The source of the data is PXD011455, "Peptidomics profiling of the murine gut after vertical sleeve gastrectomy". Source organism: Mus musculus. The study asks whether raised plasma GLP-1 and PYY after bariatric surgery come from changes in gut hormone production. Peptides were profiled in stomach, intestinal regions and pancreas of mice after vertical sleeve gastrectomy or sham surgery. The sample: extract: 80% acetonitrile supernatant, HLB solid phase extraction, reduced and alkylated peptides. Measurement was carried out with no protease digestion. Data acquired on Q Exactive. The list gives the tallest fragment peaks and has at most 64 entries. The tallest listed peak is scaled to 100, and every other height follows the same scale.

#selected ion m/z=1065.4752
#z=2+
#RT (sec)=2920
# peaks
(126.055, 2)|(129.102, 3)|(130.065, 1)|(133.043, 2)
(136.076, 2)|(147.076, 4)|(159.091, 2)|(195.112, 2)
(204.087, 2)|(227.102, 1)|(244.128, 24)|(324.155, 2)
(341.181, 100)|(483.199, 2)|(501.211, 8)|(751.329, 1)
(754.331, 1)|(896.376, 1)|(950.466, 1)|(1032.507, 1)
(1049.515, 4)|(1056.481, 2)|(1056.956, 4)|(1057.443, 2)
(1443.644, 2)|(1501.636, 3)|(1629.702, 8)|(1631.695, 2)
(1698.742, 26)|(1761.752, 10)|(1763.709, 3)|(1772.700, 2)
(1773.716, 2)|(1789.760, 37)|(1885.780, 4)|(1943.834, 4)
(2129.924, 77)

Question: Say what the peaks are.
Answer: 147.076 [y1 +Q], 244.128 [y2 +P], 341.181 [y3 +P], 501.211 [y4 +C[Carbamidomethyl]], 1943.834 [y16], 754.331 [b6], 950.466 [b8 +PV], 1049.515 [b9 +V], 751.329 [b12^2 +C[Carbamidomethyl]YE], 1629.702 [b13 +Q], 1789.760 [b14 +C[Carbamidomethyl]], 227.102 [y2-17], 324.155 [y3-17], 483.199 [y4-18], 1032.507 [b9-17], 1772.700 [b14-17], 1761.752 [a14], 1056.481 [p-18^2], 1056.956 [p-17^2], 2129.924 [p], 195.112 [int. PP], 133.043 [Imm-C(cam)], 136.076 [Imm-Y], 159.091 [Imm-W], 1773.716 [b14-17 isotope]

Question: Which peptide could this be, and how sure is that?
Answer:
1. WPGPC[Carbamidomethyl]RPVVC[Carbamidomethyl]YEQC[Carbamidomethyl]PPQ (0.98)